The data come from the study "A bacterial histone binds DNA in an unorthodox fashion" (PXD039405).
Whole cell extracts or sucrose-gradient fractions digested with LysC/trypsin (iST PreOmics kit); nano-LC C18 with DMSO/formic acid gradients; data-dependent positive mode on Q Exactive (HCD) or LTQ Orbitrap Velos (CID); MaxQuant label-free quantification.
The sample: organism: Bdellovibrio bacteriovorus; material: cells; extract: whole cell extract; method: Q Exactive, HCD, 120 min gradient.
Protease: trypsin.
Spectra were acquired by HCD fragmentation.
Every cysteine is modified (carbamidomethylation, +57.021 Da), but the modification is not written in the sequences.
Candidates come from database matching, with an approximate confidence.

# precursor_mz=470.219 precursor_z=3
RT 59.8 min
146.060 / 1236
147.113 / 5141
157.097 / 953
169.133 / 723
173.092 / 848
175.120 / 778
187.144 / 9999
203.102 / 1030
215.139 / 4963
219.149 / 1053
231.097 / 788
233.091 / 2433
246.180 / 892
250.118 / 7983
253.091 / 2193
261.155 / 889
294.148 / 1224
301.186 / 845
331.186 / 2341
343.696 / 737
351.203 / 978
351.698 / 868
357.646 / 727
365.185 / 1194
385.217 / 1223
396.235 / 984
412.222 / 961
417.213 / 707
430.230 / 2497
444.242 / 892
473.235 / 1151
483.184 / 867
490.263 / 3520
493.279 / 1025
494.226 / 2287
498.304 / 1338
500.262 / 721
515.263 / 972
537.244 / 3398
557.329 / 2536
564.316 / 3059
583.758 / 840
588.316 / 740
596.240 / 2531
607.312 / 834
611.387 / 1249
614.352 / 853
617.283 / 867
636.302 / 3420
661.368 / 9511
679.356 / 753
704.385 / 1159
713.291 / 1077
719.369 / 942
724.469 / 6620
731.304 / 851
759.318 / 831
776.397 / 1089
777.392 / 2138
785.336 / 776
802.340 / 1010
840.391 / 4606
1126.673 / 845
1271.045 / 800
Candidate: TEDHFTALEAM[Oxidation]K - very high
Chemical formula: C60H93N15O22S; Calculated mass: 1407.6340 Da; Matched intensity: 19%; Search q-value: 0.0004; From protein: 3-hxdroxyacyl-CoA dehydrogenase (Bd2691, Q6MJS7); Location: 250-261; Neutral mass: 1407.635 Da; Order not fixed by the main ion series: T1-E2, D3-H4, F5-T6
Peak annotations: 147.113: y(1); 203.102: a(2); 231.097: b(2); 233.091: b(4)-H2O++; 294.148: y(2); 301.186: y(3)-CH4SO; 365.185: y(3); 430.230: y(4)-CH4SO; 483.184: b(4); 494.226: y(4); 607.312: y(5); 614.352: y(6)-CH4SO; 713.291: b(6)-H2O; 731.304: b(6); 802.340: b(7)